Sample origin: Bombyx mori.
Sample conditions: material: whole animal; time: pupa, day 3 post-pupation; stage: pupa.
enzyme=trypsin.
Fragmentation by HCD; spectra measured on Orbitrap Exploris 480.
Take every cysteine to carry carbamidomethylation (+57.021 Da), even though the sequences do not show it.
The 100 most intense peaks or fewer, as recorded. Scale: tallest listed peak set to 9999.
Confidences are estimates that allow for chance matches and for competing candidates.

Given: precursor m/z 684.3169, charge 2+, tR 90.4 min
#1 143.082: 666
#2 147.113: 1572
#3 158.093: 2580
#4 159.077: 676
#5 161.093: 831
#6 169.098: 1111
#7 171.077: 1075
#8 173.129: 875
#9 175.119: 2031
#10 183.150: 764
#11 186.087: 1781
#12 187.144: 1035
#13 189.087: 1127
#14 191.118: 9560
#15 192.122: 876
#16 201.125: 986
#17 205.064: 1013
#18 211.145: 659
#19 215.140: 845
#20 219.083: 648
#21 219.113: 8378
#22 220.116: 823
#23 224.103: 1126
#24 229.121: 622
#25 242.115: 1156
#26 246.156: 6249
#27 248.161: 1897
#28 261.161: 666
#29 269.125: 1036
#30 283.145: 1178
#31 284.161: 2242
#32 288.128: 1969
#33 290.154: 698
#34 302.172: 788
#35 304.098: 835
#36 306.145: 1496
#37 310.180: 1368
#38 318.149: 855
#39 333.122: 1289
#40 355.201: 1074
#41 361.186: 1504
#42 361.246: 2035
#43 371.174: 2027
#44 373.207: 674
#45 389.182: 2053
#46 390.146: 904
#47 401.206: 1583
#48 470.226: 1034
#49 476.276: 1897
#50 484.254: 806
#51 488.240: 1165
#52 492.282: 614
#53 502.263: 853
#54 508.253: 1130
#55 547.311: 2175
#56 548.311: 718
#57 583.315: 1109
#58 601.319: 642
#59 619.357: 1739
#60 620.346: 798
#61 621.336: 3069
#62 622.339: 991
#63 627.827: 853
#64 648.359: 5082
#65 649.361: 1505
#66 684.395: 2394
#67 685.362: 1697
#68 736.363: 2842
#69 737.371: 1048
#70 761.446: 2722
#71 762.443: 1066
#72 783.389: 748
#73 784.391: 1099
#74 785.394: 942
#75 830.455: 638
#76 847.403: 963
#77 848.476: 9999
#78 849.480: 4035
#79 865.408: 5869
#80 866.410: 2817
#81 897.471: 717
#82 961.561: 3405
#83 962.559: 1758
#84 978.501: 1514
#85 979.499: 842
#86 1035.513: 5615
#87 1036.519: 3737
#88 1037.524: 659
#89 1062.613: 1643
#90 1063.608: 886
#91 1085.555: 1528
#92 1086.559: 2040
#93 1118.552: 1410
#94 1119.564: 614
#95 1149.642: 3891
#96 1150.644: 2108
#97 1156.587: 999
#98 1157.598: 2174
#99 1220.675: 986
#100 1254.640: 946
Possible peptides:
#1 NAM(ox)GIEDLFDAR | 0.99
Mods: oxidation on M3
Elemental formula: C57H90N16O21S
Protein: Serpin-4A (692644, Q6Q2D6)
Protein positions: 320-331
Taxon: Bombyx mori
Precursor neutral mass: 1366.619 Da
What each peak is:
- a2, 158.093
- y1, 175.119
- b2, 186.087
- y2, 246.156
- b3-CH4SO, 269.125
- internal M(ox)GI, 318.149
- b3, 333.122
- y3, 361.186
- b4, 390.146
- y4, 508.253
- y5, 621.336
- y5 13C, 622.339
- y6, 736.363
- y6 13C, 737.371
- y7-H2O, 847.403
- y7, 865.408
- y7 13C, 866.410
- y8, 978.501
- y8 13C, 979.499
- y9, 1035.513
- y9 13C, 1036.519
- y9 13C2, 1037.524
- y10-CH4SO, 1118.552
- y10-CH4SO 13C, 1119.564